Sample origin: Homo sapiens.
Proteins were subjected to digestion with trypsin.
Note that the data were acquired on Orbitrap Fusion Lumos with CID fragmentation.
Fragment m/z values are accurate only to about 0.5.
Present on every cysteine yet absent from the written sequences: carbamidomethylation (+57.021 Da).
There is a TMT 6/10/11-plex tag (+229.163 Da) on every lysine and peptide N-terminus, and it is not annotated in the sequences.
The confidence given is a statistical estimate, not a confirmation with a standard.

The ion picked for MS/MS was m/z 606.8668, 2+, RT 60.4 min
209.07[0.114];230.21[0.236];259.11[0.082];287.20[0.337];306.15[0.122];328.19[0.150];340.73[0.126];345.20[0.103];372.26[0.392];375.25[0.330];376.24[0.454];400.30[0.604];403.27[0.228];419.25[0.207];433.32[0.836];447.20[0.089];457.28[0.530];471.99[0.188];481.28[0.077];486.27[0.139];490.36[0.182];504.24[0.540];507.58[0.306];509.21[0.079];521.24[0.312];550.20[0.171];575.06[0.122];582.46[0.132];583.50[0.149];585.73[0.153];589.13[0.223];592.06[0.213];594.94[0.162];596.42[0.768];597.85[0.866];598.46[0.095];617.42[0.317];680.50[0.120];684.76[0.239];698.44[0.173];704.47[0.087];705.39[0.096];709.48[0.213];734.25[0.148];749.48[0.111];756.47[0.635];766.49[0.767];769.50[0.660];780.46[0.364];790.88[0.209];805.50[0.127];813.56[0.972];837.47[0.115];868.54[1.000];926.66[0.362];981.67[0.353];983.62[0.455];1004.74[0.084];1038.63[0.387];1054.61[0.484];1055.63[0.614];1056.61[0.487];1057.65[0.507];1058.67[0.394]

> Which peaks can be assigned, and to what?
345.20: y3+, 756.47: y8+, 813.56: y9+, 926.66: y10+, 287.20: b1+, 400.30: b2+, 457.28: b3+, 698.44: b6+, 769.50: b7+, 868.54: b8+, 981.67: b9+, 1038.63: b10+, 328.19: y3-NH3+, 680.50: b6-H2O+, 372.26: a2+, 597.85: precursor-H2O++

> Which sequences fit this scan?
GLGPGSAVLGR (99%)

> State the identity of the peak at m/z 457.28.
What appears at m/z 457.28 is b3+, namely the first 3 residues (GLG), charge 1+.

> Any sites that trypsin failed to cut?
No site was missed.

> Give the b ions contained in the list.
b1, b2, b3, b6, b7, b8, b9 and b10.

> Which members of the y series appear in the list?
y3, y8, y9 and y10.